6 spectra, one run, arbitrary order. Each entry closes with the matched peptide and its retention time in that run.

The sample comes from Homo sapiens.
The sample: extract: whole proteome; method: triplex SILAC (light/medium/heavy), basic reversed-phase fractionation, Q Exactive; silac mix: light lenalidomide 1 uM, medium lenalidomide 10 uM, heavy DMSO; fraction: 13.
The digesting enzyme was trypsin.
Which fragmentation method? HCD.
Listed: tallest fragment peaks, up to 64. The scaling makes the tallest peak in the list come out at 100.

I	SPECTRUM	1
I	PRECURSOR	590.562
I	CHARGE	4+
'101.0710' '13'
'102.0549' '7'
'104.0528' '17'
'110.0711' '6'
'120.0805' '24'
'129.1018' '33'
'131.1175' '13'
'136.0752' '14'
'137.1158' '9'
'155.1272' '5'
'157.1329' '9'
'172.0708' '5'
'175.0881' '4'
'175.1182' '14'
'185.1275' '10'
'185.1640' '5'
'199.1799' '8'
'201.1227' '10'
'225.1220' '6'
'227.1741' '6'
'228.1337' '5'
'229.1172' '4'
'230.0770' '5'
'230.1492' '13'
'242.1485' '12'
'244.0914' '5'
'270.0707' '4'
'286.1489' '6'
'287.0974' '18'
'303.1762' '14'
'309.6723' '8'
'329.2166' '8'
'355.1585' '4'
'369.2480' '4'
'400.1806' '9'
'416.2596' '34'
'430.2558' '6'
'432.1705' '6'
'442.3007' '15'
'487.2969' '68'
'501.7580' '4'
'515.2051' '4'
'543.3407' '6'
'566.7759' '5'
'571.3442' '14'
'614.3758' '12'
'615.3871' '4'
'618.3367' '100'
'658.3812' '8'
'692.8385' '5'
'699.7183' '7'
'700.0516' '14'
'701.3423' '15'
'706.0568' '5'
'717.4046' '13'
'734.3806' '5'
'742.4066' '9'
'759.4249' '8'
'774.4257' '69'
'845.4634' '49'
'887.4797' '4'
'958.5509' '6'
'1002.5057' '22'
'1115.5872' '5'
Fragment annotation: 101.0710 is immonium Q, 102.0549 is immonium E, 104.0528 is immonium M, 157.1329 is int LA-CO, 172.0708 is int GN, 175.1182 is y1, 185.1275 is int LA, 201.1227 is int DL-CO, 228.1337 is int AGV, 229.1172 is int DL, 230.0770 is int ND, 230.1492 is b2, 242.1485 is int LQ, 244.0914 is int QD, 286.1489 is y2-NH3, 287.0974 is int GND, 303.1762 is y2, 309.6723 is y5++, 329.2166 is b3, 400.1806 is int DLGN, 416.2596 is y3, 432.1705 is int STQD, 442.3007 is b4, 487.2969 is y4, 501.7580 is b9++, 571.3442 is b5, 618.3367 is y5, 701.3423 is b13++, 717.4046 is y6, 759.4249 is b7, 774.4257 is y7, 845.4634 is y8, 887.4797 is b8, 958.5509 is y9, 1002.5057 is b9, 1115.5872 is b10
Assignment: TKVIESTQDLGNDLAGVMALQR, probability 99%
Elution time: 76.1 minutes

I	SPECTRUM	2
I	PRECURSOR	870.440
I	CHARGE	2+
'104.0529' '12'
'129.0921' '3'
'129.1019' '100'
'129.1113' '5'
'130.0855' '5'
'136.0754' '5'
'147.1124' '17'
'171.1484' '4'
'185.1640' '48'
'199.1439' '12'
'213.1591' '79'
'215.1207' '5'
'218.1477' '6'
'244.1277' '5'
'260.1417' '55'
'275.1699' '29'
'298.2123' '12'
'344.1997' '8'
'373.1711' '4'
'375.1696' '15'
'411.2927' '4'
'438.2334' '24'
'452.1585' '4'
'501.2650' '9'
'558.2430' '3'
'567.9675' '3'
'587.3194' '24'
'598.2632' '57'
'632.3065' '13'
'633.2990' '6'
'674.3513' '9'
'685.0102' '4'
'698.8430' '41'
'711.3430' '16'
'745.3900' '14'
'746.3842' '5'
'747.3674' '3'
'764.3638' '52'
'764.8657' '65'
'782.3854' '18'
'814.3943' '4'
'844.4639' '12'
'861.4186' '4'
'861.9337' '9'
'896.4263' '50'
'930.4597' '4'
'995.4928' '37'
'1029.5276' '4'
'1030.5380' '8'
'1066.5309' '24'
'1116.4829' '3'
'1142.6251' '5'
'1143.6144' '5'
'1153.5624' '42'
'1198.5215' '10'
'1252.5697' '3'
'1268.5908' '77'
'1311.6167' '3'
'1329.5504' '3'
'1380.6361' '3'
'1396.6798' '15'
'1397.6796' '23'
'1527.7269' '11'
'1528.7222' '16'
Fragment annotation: 104.0529 is immonium M, 129.1019 is y1-H2O, 130.0855 is y1-NH3, 136.0754 is immonium Y, 147.1124 is y1, 185.1640 is a2, 213.1591 is b2, 218.1477 is y2, 244.1277 is int KD, 260.1417 is int MK, 275.1699 is y3, 344.1997 is b3, 373.1711 is int DSAV, 375.1696 is int MKD, 438.2334 is y4, 452.1585 is int C[Carbamidomethyl]YGA, 587.3194 is b5, 598.2632 is y5, 674.3513 is b6, 698.8430 is y13++, 711.3430 is y6, 745.3900 is b7, 764.3638 is y14++, 764.8657 is y14++ isotope, 782.3854 is y7, 844.4639 is b8, 861.9337 is p-NH3++, 896.4263 is y8, 995.4928 is y9, 1029.5276 is b10, 1066.5309 is y10, 1142.6251 is b11, 1153.5624 is y11, 1268.5908 is y12, 1396.6798 is y13, 1397.6796 is y13 isotope, 1527.7269 is y14, 1528.7222 is y14 isotope
Assignment: LVMKDSAVNAIC[Carbamidomethyl]YGAK, probability 99%
Elution time: 48.5 minutes

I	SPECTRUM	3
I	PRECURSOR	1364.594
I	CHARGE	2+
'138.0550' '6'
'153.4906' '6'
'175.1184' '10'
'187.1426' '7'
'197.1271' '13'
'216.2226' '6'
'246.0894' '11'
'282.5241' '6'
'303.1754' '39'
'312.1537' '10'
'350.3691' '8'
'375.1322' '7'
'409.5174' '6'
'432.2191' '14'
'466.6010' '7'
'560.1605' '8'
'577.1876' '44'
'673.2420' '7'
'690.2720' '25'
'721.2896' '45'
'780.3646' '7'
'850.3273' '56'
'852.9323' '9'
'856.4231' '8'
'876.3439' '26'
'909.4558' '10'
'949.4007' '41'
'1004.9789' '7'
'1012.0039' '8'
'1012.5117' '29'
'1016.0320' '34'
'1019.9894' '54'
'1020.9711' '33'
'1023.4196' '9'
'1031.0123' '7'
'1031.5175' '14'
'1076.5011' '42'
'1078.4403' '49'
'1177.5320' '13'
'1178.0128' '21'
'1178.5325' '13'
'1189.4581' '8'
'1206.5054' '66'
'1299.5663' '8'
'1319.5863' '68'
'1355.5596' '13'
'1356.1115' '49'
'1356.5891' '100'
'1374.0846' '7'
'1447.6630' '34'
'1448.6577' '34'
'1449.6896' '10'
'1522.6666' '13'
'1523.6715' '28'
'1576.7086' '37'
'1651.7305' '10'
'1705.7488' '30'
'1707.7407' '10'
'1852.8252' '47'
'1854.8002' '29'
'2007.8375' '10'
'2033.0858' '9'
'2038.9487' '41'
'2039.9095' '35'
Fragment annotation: 175.1184 is y1, 246.0894 is b2, 303.1754 is y2, 375.1322 is b3, 432.2191 is y3, 560.1605 is b5-NH3, 577.1876 is b5, 673.2420 is b6-NH3, 690.2720 is b6, 721.2896 is y5, 850.3273 is y6, 876.3439 is b7, 949.4007 is y7, 1023.4196 is b8, 1076.5011 is y16++, 1078.4403 is y8, 1177.5320 is y18++, 1189.4581 is y9-NH3, 1206.5054 is y9, 1319.5863 is y10, 1447.6630 is y11, 1448.6577 is y11 isotope, 1522.6666 is b12, 1576.7086 is y12, 1705.7488 is y13, 1852.8252 is y14
Assignment: MNESDIWFEEKLQEVEC[Carbamidomethyl]EEQR, probability 99%
Elution time: 76.9 minutes

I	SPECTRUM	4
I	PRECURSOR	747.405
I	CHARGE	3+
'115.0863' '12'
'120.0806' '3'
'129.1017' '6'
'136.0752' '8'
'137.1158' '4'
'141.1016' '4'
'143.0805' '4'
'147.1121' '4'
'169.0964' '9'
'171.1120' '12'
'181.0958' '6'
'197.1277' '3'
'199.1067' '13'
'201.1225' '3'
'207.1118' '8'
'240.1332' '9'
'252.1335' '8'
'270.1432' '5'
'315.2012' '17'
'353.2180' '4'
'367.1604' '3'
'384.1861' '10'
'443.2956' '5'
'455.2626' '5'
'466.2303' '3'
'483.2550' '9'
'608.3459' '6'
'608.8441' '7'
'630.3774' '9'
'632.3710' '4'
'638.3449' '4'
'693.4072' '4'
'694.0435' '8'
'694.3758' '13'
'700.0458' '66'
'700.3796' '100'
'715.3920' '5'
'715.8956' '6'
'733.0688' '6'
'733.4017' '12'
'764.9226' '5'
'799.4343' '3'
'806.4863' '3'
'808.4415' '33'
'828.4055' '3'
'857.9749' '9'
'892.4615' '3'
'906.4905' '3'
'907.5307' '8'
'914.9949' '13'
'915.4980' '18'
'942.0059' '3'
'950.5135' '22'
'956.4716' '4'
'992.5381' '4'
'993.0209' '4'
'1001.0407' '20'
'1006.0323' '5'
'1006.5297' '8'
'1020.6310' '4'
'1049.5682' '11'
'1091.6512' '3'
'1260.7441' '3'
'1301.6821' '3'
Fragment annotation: 115.0863 is a1, 129.1017 is y1-H2O, 143.0805 is b1, 147.1121 is y1, 201.1225 is y2-NH3, 240.1332 is b2, 252.1335 is int PTA-H2O, 270.1432 is int PTA, 315.2012 is y3, 384.1861 is int PTAN, 443.2956 is y4, 483.2550 is int PTANV, 608.3459 is y10++, 608.8441 is y10++ isotope, 700.0458 is y19+++, 700.3796 is y19+++ isotope, 715.3920 is y12++, 715.8956 is y12++ isotope, 764.9226 is y13++, 799.4343 is y14-H2O++, 808.4415 is y14++, 857.9749 is y15++, 906.4905 is y16-NH3++, 914.9949 is y16++, 915.4980 is y16++ isotope, 942.0059 is y17-NH3++, 950.5135 is y17++, 1001.0407 is y18++, 1049.5682 is y19++
Assignment: [Carbamyl]-VPTANVSVVDLTC[Carbamidomethyl]RLEKPAK, probability 99%
Elution time: 73.7 minutes

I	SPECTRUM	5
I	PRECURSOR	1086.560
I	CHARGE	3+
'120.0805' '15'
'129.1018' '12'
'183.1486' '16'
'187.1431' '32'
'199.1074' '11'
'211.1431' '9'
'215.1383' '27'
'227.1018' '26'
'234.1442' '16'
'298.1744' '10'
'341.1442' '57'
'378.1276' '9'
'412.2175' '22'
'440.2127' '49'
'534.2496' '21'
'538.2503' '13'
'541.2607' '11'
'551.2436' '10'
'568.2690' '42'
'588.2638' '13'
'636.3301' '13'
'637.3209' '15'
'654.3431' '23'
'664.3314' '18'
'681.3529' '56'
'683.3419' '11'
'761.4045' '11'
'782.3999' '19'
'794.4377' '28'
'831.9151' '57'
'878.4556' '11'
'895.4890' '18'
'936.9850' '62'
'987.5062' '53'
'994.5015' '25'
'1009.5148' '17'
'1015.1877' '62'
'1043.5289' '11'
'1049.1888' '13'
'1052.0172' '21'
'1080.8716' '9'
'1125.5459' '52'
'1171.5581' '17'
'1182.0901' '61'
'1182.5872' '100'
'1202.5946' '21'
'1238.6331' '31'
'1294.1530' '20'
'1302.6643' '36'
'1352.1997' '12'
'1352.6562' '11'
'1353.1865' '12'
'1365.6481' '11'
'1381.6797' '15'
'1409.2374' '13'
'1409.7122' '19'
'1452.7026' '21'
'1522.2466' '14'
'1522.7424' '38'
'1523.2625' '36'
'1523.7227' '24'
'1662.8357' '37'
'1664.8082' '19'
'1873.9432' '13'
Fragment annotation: 120.0805 is immonium F, 129.1018 is y1-H2O, 183.1486 is int PL-CO, 187.1431 is a2, 199.1074 is int TP, 211.1431 is int PL, 215.1383 is b2, 227.1018 is int PE, 234.1442 is y2, 298.1744 is int PIS, 341.1442 is int PEN, 378.1276 is int FDD, 440.2127 is int PENV, 534.2496 is y5, 538.2503 is b5-NH3, 568.2690 is int PENVQ, 636.3301 is b6-H2O, 637.3209 is b6-NH3, 654.3431 is b6, 681.3529 is int PENVQI, 683.3419 is y12++, 761.4045 is y7, 782.3999 is b7, 831.9151 is y15++, 878.4556 is b8-NH3, 895.4890 is b8, 936.9850 is y17++, 987.5062 is y9, 994.5015 is y18++, 1052.0172 is y19++, 1080.8716 is p-NH3+++, 1125.5459 is y20++, 1182.0901 is y21++, 1182.5872 is y21++ isotope, 1202.5946 is y11, 1238.6331 is y22++, 1294.1530 is y23-NH3++, 1302.6643 is y23++, 1352.1997 is y24++, 1365.6481 is y12, 1409.2374 is y25++, 1452.7026 is y13, 1522.2466 is y27++, 1522.7424 is y27++ isotope, 1662.8357 is y15
Assignment: ITPENVQIIFDDPLPISYSQPEKVNGESK, probability 99%
Elution time: 87.4 minutes

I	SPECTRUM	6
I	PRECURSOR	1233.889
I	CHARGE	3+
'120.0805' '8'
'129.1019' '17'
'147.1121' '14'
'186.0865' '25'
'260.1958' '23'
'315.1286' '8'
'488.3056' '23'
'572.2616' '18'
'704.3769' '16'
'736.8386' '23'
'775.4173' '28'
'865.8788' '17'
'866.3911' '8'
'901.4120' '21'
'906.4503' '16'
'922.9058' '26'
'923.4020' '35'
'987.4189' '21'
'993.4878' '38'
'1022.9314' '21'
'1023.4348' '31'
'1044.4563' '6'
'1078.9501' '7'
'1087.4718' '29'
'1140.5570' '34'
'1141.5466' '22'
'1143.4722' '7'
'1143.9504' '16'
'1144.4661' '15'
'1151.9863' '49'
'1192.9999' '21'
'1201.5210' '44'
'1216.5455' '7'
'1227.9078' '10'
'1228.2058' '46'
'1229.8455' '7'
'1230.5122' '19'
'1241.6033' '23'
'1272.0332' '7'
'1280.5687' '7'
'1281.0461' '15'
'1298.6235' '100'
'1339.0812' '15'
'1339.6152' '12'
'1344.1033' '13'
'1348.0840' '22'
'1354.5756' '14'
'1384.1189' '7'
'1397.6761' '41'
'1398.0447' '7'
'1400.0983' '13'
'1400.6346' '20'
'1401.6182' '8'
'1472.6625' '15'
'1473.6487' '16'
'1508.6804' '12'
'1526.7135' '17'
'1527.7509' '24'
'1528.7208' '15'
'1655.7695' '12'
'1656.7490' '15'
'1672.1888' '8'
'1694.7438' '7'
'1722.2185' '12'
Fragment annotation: 120.0805 is immonium F, 129.1019 is y1-H2O, 147.1121 is y1, 186.0865 is b2, 260.1958 is y2, 315.1286 is b3, 488.3056 is y4, 572.2616 is b5, 704.3769 is y6, 736.8386 is b12++, 775.4173 is y7, 901.4120 is b8, 906.4503 is y8, 922.9058 is b15++, 923.4020 is b15++ isotope, 987.4189 is b16++, 993.4878 is y9, 1022.9314 is b17++, 1023.4348 is b17++ isotope, 1078.9501 is b18-NH3++, 1087.4718 is b18++, 1140.5570 is y10, 1143.4722 is b19-NH3++, 1151.9863 is b19++, 1192.9999 is b20-NH3++, 1201.5210 is b20++, 1227.9078 is p-H2O+++, 1228.2058 is p-NH3+++, 1241.6033 is y11, 1272.0332 is b22-NH3++, 1280.5687 is b22++, 1298.6235 is y12, 1339.6152 is b11-H2O, 1397.6761 is y13, 1400.0983 is y24++, 1472.6625 is b12, 1526.7135 is y14, 1655.7695 is y15
Assignment: NAEKELTDRNWDQEDEAEEVGTFSMASEEVLK, probability 99%
Elution time: 73.5 minutes